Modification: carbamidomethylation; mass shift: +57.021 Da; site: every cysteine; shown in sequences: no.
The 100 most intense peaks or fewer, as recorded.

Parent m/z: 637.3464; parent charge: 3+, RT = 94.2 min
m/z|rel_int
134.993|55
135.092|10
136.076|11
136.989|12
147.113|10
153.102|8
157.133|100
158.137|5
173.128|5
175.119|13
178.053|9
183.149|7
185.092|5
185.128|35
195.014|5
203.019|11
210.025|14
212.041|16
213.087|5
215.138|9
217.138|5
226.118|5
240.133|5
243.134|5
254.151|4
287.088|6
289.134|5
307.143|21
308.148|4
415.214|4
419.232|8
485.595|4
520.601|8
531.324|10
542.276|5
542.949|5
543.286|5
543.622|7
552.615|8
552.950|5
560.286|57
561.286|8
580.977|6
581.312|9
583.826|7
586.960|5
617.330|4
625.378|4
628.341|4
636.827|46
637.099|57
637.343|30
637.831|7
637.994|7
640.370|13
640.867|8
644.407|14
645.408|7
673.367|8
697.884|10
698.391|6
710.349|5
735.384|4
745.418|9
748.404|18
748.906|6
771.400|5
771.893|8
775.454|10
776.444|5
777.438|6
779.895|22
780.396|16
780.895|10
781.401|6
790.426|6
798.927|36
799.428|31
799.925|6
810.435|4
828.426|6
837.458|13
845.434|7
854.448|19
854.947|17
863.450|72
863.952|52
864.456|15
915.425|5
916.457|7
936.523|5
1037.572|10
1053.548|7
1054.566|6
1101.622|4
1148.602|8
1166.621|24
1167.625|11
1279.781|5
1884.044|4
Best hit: AIETTDIISRHLPGVCK 99%
PTMs: only the fixed ones; Precursor mass error: +4.3 ppm; Protein match: Serine/threonine-protein phosphatase PGAM5, mitochondrial (PGAM5, Q96HS1); Residues: 153-169; Organism: Homo sapiens; Measured neutral mass: 1909.017 Da
Assigned peaks: y1 147.113 | y2 307.143 | y5 560.286 | y6 673.367 | y7 810.435 | y10²⁺ 583.826 | y11²⁺ 640.370 | y12²⁺ 697.884 | y13²⁺ 748.404 | y14²⁺ 798.927 | y15²⁺ 863.450 | b2 185.128 | b4 415.214 | y2-H2O 289.134 | y15-H2O²⁺ 854.448 | a2 157.133 | p³⁺ 637.343 | IE-CO internal 215.138 | IE internal 243.134 | PGV internal 254.151 | a2 iso1 158.137 | y2 iso1 308.148 | y5 iso1 561.286 | y11²⁺ iso1 640.867 | y12²⁺ iso1 698.391 | y13²⁺ iso1 748.906 | y14²⁺ iso1 799.428 | y14²⁺ iso2 799.925 | y15-H2O²⁺ iso1 854.947 | y15²⁺ iso1 863.952 | y15²⁺ iso2 864.456

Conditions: The study covers Homo sapiens and Mus musculus. Proteins were subjected to digestion with trypsin. MS/MS acquired on Q Exactive.